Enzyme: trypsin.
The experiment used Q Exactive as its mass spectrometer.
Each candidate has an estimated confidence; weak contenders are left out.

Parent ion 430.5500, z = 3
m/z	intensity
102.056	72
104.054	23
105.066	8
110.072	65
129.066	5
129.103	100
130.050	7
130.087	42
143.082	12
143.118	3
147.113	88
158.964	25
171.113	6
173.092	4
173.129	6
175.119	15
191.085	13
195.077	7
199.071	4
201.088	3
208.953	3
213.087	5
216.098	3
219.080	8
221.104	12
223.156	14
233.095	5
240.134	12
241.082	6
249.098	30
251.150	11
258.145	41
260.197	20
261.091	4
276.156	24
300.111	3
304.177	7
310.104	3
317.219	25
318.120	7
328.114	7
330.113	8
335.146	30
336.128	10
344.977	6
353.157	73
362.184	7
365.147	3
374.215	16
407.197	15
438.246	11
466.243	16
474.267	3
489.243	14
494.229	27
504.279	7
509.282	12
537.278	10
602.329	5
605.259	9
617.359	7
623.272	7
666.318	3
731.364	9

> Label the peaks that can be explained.
175.119 [y1] | 374.215 [y3] | 489.243 [y4] | 602.329 [y5] | 731.364 [y6] | 494.229 [b9++] | 241.082 [b2-H2O] | 102.056 [a1]

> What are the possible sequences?
- EETAKELDAQR, 99%
Apparently also in the isolation window: SQHIAEESMEK (3+), giving 147.113 [y1] | 216.098 [b2] | 276.156 [y2] | 353.157 [b3] | 407.197 [y3] | 466.243 [b4] | 537.278 [b5] | 623.272 [y5] | 666.318 [b6]